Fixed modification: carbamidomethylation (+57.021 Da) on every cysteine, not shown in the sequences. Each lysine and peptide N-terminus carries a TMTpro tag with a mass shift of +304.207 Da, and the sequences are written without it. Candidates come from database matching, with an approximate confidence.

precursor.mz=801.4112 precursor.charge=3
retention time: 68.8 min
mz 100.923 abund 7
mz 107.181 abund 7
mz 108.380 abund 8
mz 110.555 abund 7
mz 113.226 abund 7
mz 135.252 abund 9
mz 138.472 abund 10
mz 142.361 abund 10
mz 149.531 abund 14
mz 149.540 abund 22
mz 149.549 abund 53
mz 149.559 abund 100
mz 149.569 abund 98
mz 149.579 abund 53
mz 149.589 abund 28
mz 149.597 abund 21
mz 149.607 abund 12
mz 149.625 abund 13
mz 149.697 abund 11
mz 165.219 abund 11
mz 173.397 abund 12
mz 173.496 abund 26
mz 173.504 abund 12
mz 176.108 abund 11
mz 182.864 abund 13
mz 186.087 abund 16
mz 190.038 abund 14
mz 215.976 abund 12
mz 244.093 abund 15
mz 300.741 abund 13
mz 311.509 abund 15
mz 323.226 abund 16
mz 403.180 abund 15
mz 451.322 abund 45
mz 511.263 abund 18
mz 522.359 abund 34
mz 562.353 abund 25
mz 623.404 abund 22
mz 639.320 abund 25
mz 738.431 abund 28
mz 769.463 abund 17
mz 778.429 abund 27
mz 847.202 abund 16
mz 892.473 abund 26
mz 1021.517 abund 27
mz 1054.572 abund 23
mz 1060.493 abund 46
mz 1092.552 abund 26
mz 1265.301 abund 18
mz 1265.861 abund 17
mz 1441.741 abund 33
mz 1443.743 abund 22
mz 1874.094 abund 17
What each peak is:
- 451.32: y1
- 522.36: y2
- 623.40: y3
- 738.43: y4
- 1054.57: y7
- 562.35: b3
- 778.43: b5
- 892.47: b6
- 1021.52: b7
- 1092.55: b8
Suggested sequence: GSISENEAQGASTQDTAK
Certainty: fairly high, 90%
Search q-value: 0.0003 | Protein match: Centromere-associated protein E (Cenpe, Q6RT24) | Taxon: Mus musculus | Order taken from the database: G1-I3, S4-E5, Q9-A11, S12-Q14

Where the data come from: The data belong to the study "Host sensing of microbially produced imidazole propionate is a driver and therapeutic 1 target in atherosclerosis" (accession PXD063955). The origin of the sample is Mus musculus. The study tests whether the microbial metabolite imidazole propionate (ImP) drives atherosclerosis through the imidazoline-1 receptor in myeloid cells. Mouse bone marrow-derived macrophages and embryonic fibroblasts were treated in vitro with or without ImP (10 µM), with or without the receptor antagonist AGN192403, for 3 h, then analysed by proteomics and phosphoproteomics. Digestion was done with trypsin. Fragmentation: HCD; instrument: Orbitrap Fusion.